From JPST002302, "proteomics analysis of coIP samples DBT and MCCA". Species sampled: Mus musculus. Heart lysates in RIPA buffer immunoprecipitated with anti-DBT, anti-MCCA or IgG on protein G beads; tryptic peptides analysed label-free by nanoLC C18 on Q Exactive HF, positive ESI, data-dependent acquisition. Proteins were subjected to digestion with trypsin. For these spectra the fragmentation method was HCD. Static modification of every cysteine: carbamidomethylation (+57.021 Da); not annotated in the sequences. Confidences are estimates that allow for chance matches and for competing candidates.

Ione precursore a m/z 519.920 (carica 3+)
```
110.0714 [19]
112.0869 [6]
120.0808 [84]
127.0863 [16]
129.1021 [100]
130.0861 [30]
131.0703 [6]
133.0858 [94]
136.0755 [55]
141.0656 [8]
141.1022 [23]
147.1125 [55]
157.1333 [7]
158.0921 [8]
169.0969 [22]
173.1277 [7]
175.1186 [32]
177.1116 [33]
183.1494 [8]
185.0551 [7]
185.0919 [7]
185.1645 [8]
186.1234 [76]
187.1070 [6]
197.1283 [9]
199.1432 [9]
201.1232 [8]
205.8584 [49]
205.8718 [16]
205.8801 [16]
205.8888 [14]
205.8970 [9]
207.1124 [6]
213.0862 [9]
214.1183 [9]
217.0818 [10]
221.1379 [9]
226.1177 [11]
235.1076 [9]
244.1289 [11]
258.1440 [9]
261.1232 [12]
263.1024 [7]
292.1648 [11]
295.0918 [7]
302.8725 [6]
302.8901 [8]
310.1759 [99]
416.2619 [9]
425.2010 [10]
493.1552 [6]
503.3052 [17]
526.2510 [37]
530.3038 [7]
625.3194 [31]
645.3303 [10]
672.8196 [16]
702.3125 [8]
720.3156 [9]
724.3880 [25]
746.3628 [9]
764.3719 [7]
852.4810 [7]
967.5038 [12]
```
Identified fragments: [(129.1021, "y1-H2O"), (310.1759, "y2"), (120.0808, "imm(F)"), (186.1234, "a2"), (136.0755, "imm(Y)"), (147.1125, "y1"), (526.2510, "y4"), (625.3194, "y5"), (130.0861, "y1-NH3"), (724.3880, "y6"), (672.8196, "y11^2"), (967.5038, "y8"), (244.1289, "internal DK"), (292.1648, "y2-H2O"), (425.2010, "y3"), (217.0818, "internal TD"), (214.1183, "b2"), (199.1432, "internal VV"), (235.1076, "internal DF-CO"), (201.1232, "internal VT"), (173.1277, "internal VT-CO"), (263.1024, "internal DF"), (852.4810, "y7"), (493.1552, "internal DDFD")]
Rank 1: NVDDFDKVVTDYK
Probability: 0.99
Modifications: none | Elemental formula: C69H104N16O25 | Calculated monoisotopic mass: 1556.7359 Da | Explained intensity: 56% | Bonds covered: 9 of 12 | Neutral mass: 1556.738 Da